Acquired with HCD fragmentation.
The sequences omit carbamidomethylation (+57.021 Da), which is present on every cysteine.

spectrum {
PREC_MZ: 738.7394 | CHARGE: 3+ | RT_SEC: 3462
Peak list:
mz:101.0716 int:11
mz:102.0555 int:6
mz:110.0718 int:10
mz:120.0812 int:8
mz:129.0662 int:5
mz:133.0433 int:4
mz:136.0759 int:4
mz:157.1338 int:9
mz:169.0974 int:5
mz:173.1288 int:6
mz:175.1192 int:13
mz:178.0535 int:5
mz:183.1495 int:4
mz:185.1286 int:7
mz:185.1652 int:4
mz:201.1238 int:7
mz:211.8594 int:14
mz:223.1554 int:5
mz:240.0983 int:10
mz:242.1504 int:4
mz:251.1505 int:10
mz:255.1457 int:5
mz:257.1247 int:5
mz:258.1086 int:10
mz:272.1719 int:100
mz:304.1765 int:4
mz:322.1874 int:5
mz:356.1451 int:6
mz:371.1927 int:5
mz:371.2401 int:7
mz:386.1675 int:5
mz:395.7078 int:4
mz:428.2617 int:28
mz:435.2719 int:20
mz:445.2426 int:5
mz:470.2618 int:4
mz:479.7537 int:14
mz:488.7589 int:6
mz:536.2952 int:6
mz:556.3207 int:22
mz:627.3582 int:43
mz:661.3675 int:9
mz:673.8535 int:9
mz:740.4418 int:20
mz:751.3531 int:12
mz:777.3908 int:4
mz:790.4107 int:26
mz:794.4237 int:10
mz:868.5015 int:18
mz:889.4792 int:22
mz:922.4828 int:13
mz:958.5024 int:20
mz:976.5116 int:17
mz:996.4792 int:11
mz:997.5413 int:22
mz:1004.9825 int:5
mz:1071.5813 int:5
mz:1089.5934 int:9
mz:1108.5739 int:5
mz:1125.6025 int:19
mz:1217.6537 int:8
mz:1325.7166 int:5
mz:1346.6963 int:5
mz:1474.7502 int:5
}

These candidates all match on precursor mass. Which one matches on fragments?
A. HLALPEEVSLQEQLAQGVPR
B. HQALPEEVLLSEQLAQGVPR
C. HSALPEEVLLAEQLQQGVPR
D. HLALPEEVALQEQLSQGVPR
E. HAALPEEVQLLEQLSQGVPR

Choice A, HLALPEEVSLQEQLAQGVPR. The matched b and y ions number 28 for A, 15 for B, 10 for C, 15 for D and 6 for E.

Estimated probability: 99%
Peak annotations:
175.1192 → y1
272.1719 → y2
371.2401 → y3
428.2617 → y4
556.3207 → y5
627.3582 → y6
740.4418 → y7
868.5015 → y8
997.5413 → y9
1125.6025 → y10
1325.7166 → y12
251.1505 → b2
322.1874 → b3
435.2719 → b4
661.3675 → b6
790.4107 → b7
395.7078 → b7(2+)
889.4792 → b8
445.2426 → b8(2+)
976.5116 → b9
488.7589 → b9(2+)
1089.5934 → b10
1217.6537 → b11
1346.6963 → b12
673.8535 → b12(2+)
1474.7502 → b13
794.4237 → b14(2+)
922.4828 → b17(2+)
255.1457 → y2-17
1108.5739 → y10-17
304.1765 → b3-18
958.5024 → b9-18
479.7537 → b9-18(2+)
1071.5813 → b10-18
536.2952 → b10-18(2+)
223.1554 → a2
157.1338 → internal-LA-28
173.1288 → internal-SL-28
185.1286 → internal-LA
201.1238 → internal-SL
240.0983 → internal-QE-18
242.1504 → internal-LQ
257.1247 → internal-AQG
258.1086 → internal-QE
356.1451 → internal-PEE
371.1927 → internal-LQE
386.1675 → internal-QEQ
101.0716 → Q immonium
102.0555 → E immonium
110.0718 → H immonium